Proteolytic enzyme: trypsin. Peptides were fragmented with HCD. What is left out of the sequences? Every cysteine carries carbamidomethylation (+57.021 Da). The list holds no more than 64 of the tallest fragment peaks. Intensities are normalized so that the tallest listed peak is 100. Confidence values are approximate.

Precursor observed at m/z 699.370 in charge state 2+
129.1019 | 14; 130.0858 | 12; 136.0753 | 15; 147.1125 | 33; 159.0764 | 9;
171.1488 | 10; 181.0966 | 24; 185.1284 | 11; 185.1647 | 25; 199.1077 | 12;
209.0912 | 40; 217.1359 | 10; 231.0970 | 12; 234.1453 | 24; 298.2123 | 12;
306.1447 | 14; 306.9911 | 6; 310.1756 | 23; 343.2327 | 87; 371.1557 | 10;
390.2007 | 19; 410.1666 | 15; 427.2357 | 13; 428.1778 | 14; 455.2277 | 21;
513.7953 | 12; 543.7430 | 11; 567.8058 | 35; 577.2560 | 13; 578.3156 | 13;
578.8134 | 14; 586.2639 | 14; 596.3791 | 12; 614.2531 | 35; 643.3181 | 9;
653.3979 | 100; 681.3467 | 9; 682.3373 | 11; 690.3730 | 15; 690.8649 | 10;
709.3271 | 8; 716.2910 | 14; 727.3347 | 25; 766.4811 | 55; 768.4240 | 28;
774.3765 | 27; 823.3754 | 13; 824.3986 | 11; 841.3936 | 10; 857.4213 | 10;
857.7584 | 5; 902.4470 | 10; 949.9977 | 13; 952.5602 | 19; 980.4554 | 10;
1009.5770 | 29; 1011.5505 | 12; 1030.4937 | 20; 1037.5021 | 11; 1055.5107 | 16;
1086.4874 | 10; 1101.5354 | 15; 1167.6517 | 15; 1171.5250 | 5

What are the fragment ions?
y_1: 147.1125
y_3: 343.2327
y_6: 596.3791
y_7: 653.3979
y_8: 766.4811
y_9: 952.5602
y_10: 1009.5770
y_12: 1167.6517
b_2: 231.0970
b_11: 1055.5107
y_1-H2O: 129.1019
y_1-NH3: 130.0858
b_4-H2O: 371.1557
b_5-H2O: 428.1778
b_6-H2O: 614.2531
b_7-H2O: 727.3347
b_11-H2O: 1037.5021
parent-H2O 2+: 690.3730
parent-NH3 2+: 690.8649
int. TG: 159.0764

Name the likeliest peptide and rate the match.
Q(deam)TGTGWIGGPVPVK
Est. probability: 0.99
Other contenders: -

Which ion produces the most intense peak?
m/z 653.3979, ion y_7, the last 7 residues (GGPVPVK), charge 1+.